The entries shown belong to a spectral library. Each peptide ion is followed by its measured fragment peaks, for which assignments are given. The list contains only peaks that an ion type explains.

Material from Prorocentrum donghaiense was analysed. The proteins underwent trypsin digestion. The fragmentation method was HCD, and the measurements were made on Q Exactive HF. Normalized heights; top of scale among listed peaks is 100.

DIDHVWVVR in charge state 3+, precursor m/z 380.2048
* 110.071,"35" H immonium
* 158.092,"6" y1-NH3+
* 159.091,"18" W immonium
* 175.119,"34" y1+
* 201.123,"100" a2+
* 209.139,"5" internal-HV-CO
* 225.098,"15" internal-DH-CO
* 229.118,"8" b2+
* 237.134,"5" internal-HV
* 253.093,"72" internal-DH
* 257.160,"7" y2-NH3+
* 274.187,"22" y2+
* 286.155,"7" internal-VW
* 352.160,"17" internal-DHV
* 356.229,"3" y3-NH3+
* 373.255,"25" y3+
* 385.223,"3" internal-VWV
* 453.211,"3" a4+
* 481.204,"3" b4+
* 559.334,"51" y4+
* 658.402,"33" y5+
Est. probability: 99%

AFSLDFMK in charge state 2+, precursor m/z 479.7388
* 104.053,"3" M immonium
* 120.081,"100" F immonium
* 129.102,"11" y1-H2O+
* 130.086,"5" y1-NH3+
* 147.112,"10" y1+
* 173.128,"6" internal-SL-CO
* 183.112,"1" internal-SL-H2O
* 191.117,"49" a2+
* 201.123,"7" internal-SL
* 207.112,"2" internal-FS-CO
* 219.112,"10" b2+
* 229.118,"4" internal-LD
* 235.106,"5" internal-FS
* 260.142,"2" y2-H2O+
* 263.102,"3" internal-DF
* 278.152,"10" y2+
* 288.134,"2" b3-H2O+
* 306.144,"1" b3+
* 316.150,"15" internal-SLD
* 376.186,"2" internal-LDF
* 425.220,"9" y3+
* 463.219,"5" internal-FSLD
* 540.248,"7" y4+
* 653.333,"3" y5+
* 740.362,"20" y6+
* 887.431,"1" y7+
Est. probability: 99%

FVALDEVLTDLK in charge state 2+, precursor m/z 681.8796
* 102.055,"7" E immonium
* 120.081,"100" F immonium
* 129.102,"15" y1-H2O+
* 130.086,"6" y1-NH3+
* 147.113,"12" y1+
* 157.133,"9" internal-AL-CO
* 171.112,"2" internal-VA
* 185.127,"2" internal-AL
* 197.128,"3" internal-LT-H2O
* 201.123,"2" internal-LD-CO
* 215.138,"3" internal-LT
* 219.149,"66" a2+
* 229.116,"3" internal-LD
* 245.076,"3" internal-DE
* 247.144,"32" b2+
* 260.196,"7" y2+
* 318.180,"13" b3+
* 344.144,"3" internal-DEV
* 375.223,"2" y3+
* 457.227,"3" internal-LDEV
* 476.270,"8" y4+
* 688.424,"2" y6+
* 817.465,"3" y7+
* 932.484,"11" y8+
* 1045.574,"6" y9+
* 1116.613,"18" y10+
Est. probability: 99%

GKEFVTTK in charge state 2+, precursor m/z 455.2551
* 120.081,"6" F immonium
* 129.102,"100" y1-H2O+
* 130.086,"10" y1-NH3+
* 147.112,"19" y1+
* 168.112,"1" b2-H2O+
* 169.097,"13" b2-NH3+
* 186.123,"21" b2+
* 230.151,"2" y2-H2O+
* 248.160,"10" y2+
* 277.118,"6" internal-EF
* 297.154,"3" b3-H2O+
* 315.166,"4" b3+
* 349.208,"15" y3+
* 376.183,"1" internal-EFV
* 448.274,"2" y4+
* 595.346,"12" y5+
* 706.372,"2" y6-H2O+
* 724.386,"24" y6+
Est. probability: 99%

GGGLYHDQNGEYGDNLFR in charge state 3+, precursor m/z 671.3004
* 101.071,"4" Q immonium
* 102.055,"13" E immonium
* 110.071,"31" H immonium
* 115.050,"5" b2+
* 120.081,"13" F immonium
* 136.076,"100" Y immonium
* 159.077,"3" internal-GE-CO
* 172.071,"7" b3+
* 175.119,"27" y1+
* 187.071,"9" internal-GE
* 228.133,"3" internal-NL
* 301.128,"4" internal-YH
* 305.160,"6" y2-NH3+
* 322.186,"48" y2+
* 532.287,"3" y4-NH3+
* 549.314,"24" y4+
* 664.343,"11" y5+
* 721.363,"43" y6+
* 828.354,"3" b8+
* 884.425,"37" y7+
* 942.402,"3" b9+
* 1070.485,"4" y9+
* 1128.461,"4" b11+
Est. probability: 99%

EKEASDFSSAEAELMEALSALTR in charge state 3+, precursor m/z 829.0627
* 102.055,"26" a1+
* 104.053,"16" M immonium
* 120.081,"54" F immonium
* 131.081,"5" internal-AS-CO
* 159.076,"7" internal-AS
* 173.092,"9" internal-EA-CO
* 175.119,"29" y1+
* 183.076,"9" internal-EA-H2O
* 201.087,"44" internal-EA
* 215.138,"6" internal-LT
* 217.136,"11" internal-LM-CO
* 233.095,"7" internal-ME-CO
* 235.107,"9" internal-FS
* 240.134,"13" b2-H2O+
* 243.134,"7" internal-EL
* 245.131,"10" internal-LM
* 259.139,"11" y2-NH3+
* 261.090,"18" internal-ME
* 272.124,"6" internal-AEA
* 276.166,"30" y2+
* 288.119,"9" internal-EAS
* 314.169,"8" internal-AEL
* 330.129,"3" internal-EAE
* 332.126,"18" internal-MEA
* 372.222,"3" y3-NH3+
* 374.173,"6" internal-ELM
* 375.150,"3" internal-SSAE
* 389.249,"24" y3+
* 440.209,"3" b4-H2O+
* 460.286,"48" y4+
* 527.246,"3" b5-H2O+
* 547.318,"100" y5+
* 642.276,"5" b6-H2O+
* 660.284,"8" b6+
* 660.401,"71" y6+
* 731.439,"82" y7+
* 789.334,"6" b7-H2O+
* 807.350,"6" b7+
* 842.470,"7" y8-H2O+
* 860.483,"88" y8+
* 876.371,"5" b8-H2O+
* 894.378,"6" b8+
* 963.403,"6" b9-H2O+
* 991.522,"79" y9+
* 1034.443,"6" b10-H2O+
* 1052.445,"6" b10+
* 1104.603,"23" y10+
* 1163.479,"3" b11-H2O+
* 1181.482,"12" b11+
* 1233.650,"12" y11+
* 1252.535,"6" b12+
* 1304.678,"6" y12+
* 1381.575,"14" b13+
* 1494.656,"6" b14+
Est. probability: 99%